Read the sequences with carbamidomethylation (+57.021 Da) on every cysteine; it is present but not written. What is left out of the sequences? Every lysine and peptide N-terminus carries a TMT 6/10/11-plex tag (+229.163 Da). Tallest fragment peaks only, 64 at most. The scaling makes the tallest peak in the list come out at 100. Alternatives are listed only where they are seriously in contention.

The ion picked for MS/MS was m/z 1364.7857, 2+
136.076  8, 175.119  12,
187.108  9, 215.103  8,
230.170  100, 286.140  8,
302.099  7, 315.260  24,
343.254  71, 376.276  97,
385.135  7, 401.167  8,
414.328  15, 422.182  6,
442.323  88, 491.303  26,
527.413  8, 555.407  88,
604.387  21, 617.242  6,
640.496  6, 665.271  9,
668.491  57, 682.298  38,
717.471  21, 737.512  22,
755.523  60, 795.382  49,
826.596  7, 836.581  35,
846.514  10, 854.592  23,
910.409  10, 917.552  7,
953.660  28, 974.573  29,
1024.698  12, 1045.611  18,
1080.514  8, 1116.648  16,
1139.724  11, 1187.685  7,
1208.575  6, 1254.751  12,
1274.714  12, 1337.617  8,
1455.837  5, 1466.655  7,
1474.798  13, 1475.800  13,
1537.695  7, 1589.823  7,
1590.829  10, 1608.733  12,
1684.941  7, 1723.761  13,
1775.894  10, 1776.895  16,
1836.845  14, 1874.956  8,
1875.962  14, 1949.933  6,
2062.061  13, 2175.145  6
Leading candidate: LVLLSVVADDAESAAAGAELLDK
Match probability: 0.90
Modifications: only the fixed ones
Formula: C115[13C]8H208N26[15N]2O40
Monoisotopic mass: 2727.5312 Da
Intensity explained: 80%
Cleavages seen: 21 of 22
Protein match: UspA domain-containing protein (Synpcc7942_1115, Q31P74)
Residues: 33-55
Fragment annotation:
  187.108 SV internal
  230.170 whole tag
  286.140 VAD internal
  302.099 ADD internal
  315.260 a1+
  343.254 b1+
  376.276 y1+
  401.167 VADD internal
  414.328 a2+
  442.323 b2+
  491.303 y2+
  527.413 a3+
  555.407 b3+
  604.387 y3+
  640.496 a4+
  668.491 b4+
  717.471 y4+
  737.512 b5-H2O+
  755.523 b5+
  826.596 a6+
  836.581 b6-H2O+
  846.514 y5+
  854.592 b6+
  917.552 y6+
  953.660 b7+
  974.573 y7+
  1024.698 b8+
  1045.611 y8+
  1116.648 y9+
  1139.724 b9+
  1187.685 y10+
  1254.751 b10+
  1274.714 y11+
  1474.798 y13+
  1475.800 y13+ M+1
  1589.823 y14+
  1590.829 y14+ M+1
  1775.894 y16+
  1776.895 y16+ M+1
  1874.956 y17+
  1875.962 y17+ M+1

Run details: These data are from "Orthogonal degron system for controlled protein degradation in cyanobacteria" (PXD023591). Taxon: Synechococcus elongatus PCC 7942 = FACHB-805. Recorded for this sample: strain: PCC 7942; method: TMT labelling, nanoLC-MS/MS Q Exactive HF-X, HCD DDA; mixed conditions: uninduced, 2 h induced, 4 h induced degron system (3 replicates each). Digest: trypsin.